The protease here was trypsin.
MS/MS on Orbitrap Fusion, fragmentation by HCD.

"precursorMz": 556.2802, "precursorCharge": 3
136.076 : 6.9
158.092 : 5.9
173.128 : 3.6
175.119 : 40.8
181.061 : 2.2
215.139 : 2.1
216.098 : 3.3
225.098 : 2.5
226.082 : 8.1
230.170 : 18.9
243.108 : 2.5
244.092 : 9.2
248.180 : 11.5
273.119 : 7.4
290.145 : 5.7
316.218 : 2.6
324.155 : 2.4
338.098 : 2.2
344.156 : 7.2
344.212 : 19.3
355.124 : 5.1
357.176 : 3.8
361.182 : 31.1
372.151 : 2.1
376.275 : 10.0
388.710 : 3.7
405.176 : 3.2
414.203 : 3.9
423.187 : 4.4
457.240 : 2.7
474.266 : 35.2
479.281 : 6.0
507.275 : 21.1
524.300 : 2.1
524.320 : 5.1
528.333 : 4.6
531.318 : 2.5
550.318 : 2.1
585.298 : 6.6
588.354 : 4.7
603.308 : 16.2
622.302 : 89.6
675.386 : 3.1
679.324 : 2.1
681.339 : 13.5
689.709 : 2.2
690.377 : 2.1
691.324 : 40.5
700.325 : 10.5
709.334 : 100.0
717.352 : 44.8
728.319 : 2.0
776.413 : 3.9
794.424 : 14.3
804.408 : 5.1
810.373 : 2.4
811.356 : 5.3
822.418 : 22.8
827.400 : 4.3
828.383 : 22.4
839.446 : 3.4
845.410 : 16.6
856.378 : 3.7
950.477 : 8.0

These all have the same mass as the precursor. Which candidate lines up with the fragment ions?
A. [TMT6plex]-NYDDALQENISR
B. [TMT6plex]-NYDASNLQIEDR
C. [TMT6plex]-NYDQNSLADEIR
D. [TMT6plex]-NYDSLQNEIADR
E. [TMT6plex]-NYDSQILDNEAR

D. The counts of b and y ions that match are 4 for A, 5 for B, 5 for C, 13 for D and 7 for E.

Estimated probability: 99%
Fragment matches:
136.076  Y immonium
158.092  y1-NH3
175.119  y1
216.098  internal NE-CO
226.082  internal NE-H2O
230.170  whole tag
243.108  internal QN
244.092  internal NE
273.119  y2-NH3
290.145  y2
316.218  a1
344.156  y3-NH3
344.212  b1
357.176  internal NEI
361.182  y3
372.151  internal QNE
414.203  y7-H2O²⁺
457.240  y4-NH3
474.266  y4
479.281  a2
507.275  b2
585.298  y5-H2O
603.308  y5
622.302  b3
681.339  a4
691.324  b4-H2O
700.325  y6-NH3
709.334  b4
717.352  y6
794.424  a5
804.408  b5-H2O
822.418  b5
827.400  y7-H2O
828.383  y7-NH3
845.410  y7
950.477  b6